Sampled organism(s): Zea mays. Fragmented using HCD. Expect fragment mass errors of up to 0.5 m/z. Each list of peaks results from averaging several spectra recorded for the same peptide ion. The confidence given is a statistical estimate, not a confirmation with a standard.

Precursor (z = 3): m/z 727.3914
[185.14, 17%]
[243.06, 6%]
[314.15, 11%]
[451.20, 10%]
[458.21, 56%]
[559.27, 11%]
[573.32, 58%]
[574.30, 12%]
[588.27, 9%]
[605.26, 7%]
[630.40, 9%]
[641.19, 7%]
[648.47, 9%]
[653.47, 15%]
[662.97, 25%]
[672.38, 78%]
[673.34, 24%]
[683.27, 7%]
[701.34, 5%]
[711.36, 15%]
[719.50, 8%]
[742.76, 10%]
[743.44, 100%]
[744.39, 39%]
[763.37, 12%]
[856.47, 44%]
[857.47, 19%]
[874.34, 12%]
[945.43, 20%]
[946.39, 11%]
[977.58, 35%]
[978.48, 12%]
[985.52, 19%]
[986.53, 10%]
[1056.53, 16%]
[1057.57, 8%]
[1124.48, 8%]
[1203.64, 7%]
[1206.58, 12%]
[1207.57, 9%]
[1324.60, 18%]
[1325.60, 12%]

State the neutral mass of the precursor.
It comes to 2179.152 Da, via (m/z − 1.00728) × 3.

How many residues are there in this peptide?
The peptide is 19 residues long.

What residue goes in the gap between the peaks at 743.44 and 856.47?
The gap amounts to 113.03; the matching residue is leucine or isoleucine (L/I) at residue mass 113.08.

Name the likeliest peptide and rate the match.
ILSQDKEYFAELAVDAVLR
ID confidence: 99%
Lower-ranked matches: none

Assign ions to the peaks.
314.15: b3+, 458.21: y4+, 573.32: y5+, 574.30: y5+ M+1, 662.97: b11++, 672.38: y6+, 673.34: y6+ M+1, 719.50: b12++, 743.44: y7+, 744.39: y7+ M+1, 856.47: y8+, 857.47: y8+ M+1, 977.58: y17++, 985.52: y9+, 986.53: y9+ M+1, 1056.53: y10+, 1057.57: y10+ M+1, 1124.48: b9+, 1203.64: y11+, 1324.60: b11+, 1325.60: b11+ M+1

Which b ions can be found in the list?
b3, b9, b11 and b12.

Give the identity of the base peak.
That peak, m/z 743.44, is y7+: the last 7 residues (AVDAVLR), charge 1+.

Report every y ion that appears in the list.
y4, y5, y6, y7, y8, y9, y10, y11 and y17.

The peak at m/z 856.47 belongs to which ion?
The peak at m/z 856.47 belongs to y8+, i.e. the last 8 residues (LAVDAVLR), charge 1+.